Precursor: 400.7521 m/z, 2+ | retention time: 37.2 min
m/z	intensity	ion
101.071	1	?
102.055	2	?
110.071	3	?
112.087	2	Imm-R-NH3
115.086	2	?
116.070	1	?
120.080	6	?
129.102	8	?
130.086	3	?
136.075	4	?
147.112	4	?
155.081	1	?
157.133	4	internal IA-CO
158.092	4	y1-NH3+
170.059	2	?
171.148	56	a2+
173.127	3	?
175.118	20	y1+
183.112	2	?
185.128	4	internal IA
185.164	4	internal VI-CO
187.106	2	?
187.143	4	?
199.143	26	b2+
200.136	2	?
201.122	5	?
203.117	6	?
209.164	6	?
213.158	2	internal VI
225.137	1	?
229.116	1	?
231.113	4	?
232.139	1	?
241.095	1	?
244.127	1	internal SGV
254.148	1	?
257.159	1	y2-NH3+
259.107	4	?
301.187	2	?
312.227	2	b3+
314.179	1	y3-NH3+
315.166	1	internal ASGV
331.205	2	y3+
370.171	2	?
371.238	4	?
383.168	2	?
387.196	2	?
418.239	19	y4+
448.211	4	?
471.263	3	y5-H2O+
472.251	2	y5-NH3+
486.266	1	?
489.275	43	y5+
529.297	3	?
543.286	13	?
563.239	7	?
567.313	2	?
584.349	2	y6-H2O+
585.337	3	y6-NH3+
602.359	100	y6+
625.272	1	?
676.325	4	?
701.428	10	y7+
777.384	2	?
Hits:
- VVIASGVR (confident, 99%)
Mods: none; Formula: C35H65N11O10; Theoretical neutral mass: 799.4916 Da; Explained intensity: 71%; Bond coverage: 6 of 7; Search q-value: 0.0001; From protein: UPF0313 protein VC_1711 (VC_1711, Q9KRD1); Residues the ladder does not order: G6-V7

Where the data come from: Sample species: Vibrio cholerae O1 biovar El Tor str. N16961. The sample: material: cell lysate immunoprecipitate; genotype: wild type with SPA-tagged vcdP over-expression plasmid; treatment: anti-FLAG pull-down; medium: LB; time: mid-log phase. Proteins were proteolysed with trypsin. Peptides were fragmented with HCD and the spectra were recorded on Q Exactive Plus.